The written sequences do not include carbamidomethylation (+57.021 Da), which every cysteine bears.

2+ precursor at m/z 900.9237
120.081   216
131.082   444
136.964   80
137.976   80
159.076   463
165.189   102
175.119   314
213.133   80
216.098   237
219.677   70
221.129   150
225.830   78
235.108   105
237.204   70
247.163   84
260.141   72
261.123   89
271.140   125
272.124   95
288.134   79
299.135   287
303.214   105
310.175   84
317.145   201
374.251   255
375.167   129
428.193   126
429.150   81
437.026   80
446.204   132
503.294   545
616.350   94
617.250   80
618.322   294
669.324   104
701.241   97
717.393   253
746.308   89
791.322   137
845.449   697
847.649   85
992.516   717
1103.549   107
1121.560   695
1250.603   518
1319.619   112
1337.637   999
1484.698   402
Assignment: SAGTFSEEFQVDEAKR, 0.99
Mods: none; Elemental formula: C77H117N21O29; Monoisotopic mass: 1799.8326 Da; Precursor error: +0.1 ppm; Cleavages seen: 14 of 15; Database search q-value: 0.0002; Residues the ladder does not order: S1-A2
Fragment matches:
120.08: imm F
131.08: a2+
159.08: b2+
175.12: y1+
216.10: b3+
235.11: internal FS
299.14: b4-H2O+
303.21: y2+
317.15: b4+
374.25: y3+
446.20: b5-H2O+
503.29: y4+
618.32: y5+
669.32: y11++
717.39: y6+
791.32: b8-H2O+
845.45: y7+
992.52: y8+
1103.55: y9-H2O+
1121.56: y9+
1250.60: y10+
1319.62: y11-H2O+
1337.64: y11+
1484.70: y12+

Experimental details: Proteins were digested with trypsin. Instrument of acquisition: Q Exactive.